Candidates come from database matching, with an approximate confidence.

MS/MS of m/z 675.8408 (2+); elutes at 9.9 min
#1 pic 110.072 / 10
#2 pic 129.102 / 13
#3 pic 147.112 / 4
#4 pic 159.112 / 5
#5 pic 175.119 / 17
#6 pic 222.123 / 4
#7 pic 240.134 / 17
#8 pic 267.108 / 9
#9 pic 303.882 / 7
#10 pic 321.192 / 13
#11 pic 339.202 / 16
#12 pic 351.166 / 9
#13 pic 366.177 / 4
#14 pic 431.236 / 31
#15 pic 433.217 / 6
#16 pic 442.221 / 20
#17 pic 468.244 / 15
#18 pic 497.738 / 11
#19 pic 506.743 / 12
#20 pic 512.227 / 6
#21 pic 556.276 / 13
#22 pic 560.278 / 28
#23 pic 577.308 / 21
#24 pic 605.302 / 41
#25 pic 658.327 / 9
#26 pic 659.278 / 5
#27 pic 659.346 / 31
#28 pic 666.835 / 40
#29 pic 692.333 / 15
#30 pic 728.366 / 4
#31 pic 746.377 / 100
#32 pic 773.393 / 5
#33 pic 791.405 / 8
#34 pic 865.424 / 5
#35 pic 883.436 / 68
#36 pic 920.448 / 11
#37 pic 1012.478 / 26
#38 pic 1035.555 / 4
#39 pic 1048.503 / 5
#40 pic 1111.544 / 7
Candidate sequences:
#1 (pyro)-QKVEHSVEGAQR - 0.99
Molecular formula: C56H91N19O20; Precursor error: -1.3 ppm; Explained intensity: 91%; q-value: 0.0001; Taxon: Homo sapiens; Precursor neutral mass: 1349.667 Da; Residues whose order the peaks leave open: Q1-K2, G9-A10
Labelled peaks:
Imm-H: 110.07
y1: 175.12
b2-H2O: 222.12
b2: 240.13
internal EH: 267.11
b3-H2O: 321.19
b3: 339.20
internal VEH: 366.18
y4: 431.24
y8-H2O 2+: 433.22
y8 2+: 442.22
b4: 468.24
y9-H2O 2+: 497.74
y9 2+: 506.74
y10 2+: 556.28
y5: 560.28
a5: 577.31
b5: 605.30
y6: 659.35
precursor-H2O 2+: 666.84
b6: 692.33
y7-H2O: 728.37
y7: 746.38
b7-H2O: 773.39
b7: 791.41
y8-H2O: 865.42
y8: 883.44
b8: 920.45
y9: 1012.48
b10: 1048.50
y10: 1111.54

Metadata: Sample origin: Homo sapiens. Recorded for this sample: material: right atrium biopsy; clinical group: mitral valve regurgitation; fraction: 10. Protease: trypsin. Recorded with HCD fragmentation (instrument: Q Exactive).